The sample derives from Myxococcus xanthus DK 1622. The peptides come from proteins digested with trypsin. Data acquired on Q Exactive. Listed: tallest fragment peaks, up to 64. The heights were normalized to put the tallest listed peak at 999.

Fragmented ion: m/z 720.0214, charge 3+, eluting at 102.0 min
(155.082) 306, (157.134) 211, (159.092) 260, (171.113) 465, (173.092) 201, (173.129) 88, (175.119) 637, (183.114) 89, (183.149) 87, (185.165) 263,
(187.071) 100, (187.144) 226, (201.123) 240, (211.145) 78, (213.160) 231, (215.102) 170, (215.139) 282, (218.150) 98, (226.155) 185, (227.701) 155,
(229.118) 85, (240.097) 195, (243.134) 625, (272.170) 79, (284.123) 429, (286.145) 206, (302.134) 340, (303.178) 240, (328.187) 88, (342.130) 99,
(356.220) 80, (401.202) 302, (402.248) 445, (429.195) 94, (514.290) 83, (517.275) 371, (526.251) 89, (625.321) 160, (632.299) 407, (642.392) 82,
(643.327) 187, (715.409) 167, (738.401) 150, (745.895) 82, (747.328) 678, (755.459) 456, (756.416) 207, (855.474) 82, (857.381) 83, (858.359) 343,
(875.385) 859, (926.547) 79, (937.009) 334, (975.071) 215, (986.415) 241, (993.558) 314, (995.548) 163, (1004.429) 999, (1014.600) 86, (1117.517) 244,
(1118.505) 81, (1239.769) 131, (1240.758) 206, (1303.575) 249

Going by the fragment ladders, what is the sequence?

The precursor ion (m/z 720.0214, charge 3+) has a neutral mass of 2157.042 Da.

The y series goes from the C-terminus, and its starting value is water plus a proton (19.018):
y1 175.119: +156.101 = R
y2 303.178: +128.059 = Q
y3 402.248: +99.070 = V
y4 517.275: +115.027 = D
y5 632.299: +115.024 = D
y6 747.328: +115.029 = D
y7 875.385: +128.057 = Q
y8 1004.429: +129.044 = E
y9 1117.517: +113.088 = L/I
y11 1303.575: +186.058 = a gap that could be A + D, or E + G
MH+ - last y ion: 854.47 = a stretch that the mass alone does not identify

With a proton (1.007) as the starting point, the b ladder from the N-terminus reads:
b2 173.092: +172.085 = a gap that could be A + T
b3 302.134: +129.042 = E
b4 401.202: +99.068 = V
b5 514.290: +113.088 = L/I
b6 643.327: +129.037 = E
b7 756.416: +113.089 = L/I
b8 855.474: +99.058 = V

Sequence with mass gaps: [gap 172.085]EVLELV[gap 186.058]LEQDDDVQR. Leu and Ile weigh the same, so both are written L.

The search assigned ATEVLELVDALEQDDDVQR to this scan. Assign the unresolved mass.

172.085 = AT (calculated 172.085)
186.058 = DA (calculated 186.064)
Whole peptide: calculated 2157.044 Da, measured 2157.042.

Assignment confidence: 99%
Peak identities: 155.08: b2-H2O+ | 173.09: b2+ | 175.12: y1+ | 185.17: VL-CO internal | 187.07: DA internal | 201.12: EV-CO internal | 213.16: VL internal | 215.10: VD internal | 215.14: LE-CO internal | 229.12: EV internal | 243.13: LE internal | 284.12: b3-H2O+ | 302.13: b3+ | 303.18: y2+ | 328.19: LVD internal | 356.22: LEL internal | 401.20: b4+ | 402.25: y3+ | 429.20: y7-H2O++ | 514.29: b5+ | 517.28: y4+ | 625.32: b6-H2O+ | 632.30: y5+ | 643.33: b6+ | 738.40: b7-H2O+ | 747.33: y6+ | 756.42: b7+ | 855.47: b8+ | 857.38: y7-H2O+ | 858.36: y7-NH3+ | 875.39: y7+ | 986.42: y8-H2O+ | 1004.43: y8+ | 1117.52: y9+ | 1303.58: y11+